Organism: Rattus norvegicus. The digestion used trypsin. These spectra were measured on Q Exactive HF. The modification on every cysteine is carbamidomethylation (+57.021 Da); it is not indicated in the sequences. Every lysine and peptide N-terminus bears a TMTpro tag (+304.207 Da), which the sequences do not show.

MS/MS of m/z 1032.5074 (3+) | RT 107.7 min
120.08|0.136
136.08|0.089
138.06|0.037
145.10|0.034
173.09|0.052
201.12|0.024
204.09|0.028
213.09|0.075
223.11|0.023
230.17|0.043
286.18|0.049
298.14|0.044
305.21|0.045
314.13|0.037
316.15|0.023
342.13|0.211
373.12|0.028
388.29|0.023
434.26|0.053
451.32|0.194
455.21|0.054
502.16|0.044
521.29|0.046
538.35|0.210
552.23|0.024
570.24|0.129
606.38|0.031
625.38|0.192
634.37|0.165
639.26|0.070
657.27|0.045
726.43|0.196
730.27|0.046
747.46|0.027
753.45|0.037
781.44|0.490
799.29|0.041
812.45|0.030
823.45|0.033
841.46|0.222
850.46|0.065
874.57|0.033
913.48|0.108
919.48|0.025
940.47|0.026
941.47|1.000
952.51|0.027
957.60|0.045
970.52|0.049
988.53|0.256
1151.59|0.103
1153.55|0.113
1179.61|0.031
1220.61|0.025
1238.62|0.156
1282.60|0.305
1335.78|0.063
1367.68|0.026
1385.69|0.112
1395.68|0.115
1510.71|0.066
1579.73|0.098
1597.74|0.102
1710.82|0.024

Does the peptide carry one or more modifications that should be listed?
No modifications to list.

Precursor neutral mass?
3094.500 Da, calculated as (m/z − 1.00728) × 3.

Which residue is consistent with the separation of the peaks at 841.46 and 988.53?
The step is 147.07; phenylalanine (F) has residue mass 147.07 and matches it.

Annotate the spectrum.
451.32 is y1; 538.35 is y2; 625.38 is y3; 726.43 is y4; 841.46 is y5; 988.53 is y6; 1151.59 is y7; 1238.62 is y8; 1385.69 is y9; 434.26 is b1; 521.29 is b2; 634.37 is b3; 781.44 is b4; 941.47 is b5; 1153.55 is b7; 1282.60 is b8; 1395.68 is b9; 1510.71 is b10; 1597.74 is b11; 1710.82 is b12; 823.45 is y5-H2O; 970.52 is y6-H2O; 1220.61 is y8-H2O; 1367.68 is y9-H2O; 1579.73 is b11-H2O; 606.38 is a3; 753.45 is a4; 913.48 is a5; 201.12 is internal SL; 213.09 is internal PD; 298.14 is internal LDS-H2O; 316.15 is internal LDS; 342.13 is internal PDE; 373.12 is internal CPD; 455.21 is internal PDEL; 502.16 is internal CPDE; 570.24 is internal PDELD; 657.27 is internal PDELDS; 120.08 is Imm-F; 136.08 is Imm-Y; 305.21 is tag ion

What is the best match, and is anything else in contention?
ESLFCPDELDSLFSYFDTSSK [high, 99%]

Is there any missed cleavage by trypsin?
Missed sites: 0.

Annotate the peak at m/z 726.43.
m/z 726.43 corresponds to y4, i.e. the last 4 residues (TSSK), charge 1+.

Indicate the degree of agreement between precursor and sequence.
From the calculated m/z, 1032.5066, an error of +0.8 ppm follows.

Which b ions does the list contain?
b1, b2, b3, b4, b5, b7, b8, b9, b10, b11 and b12.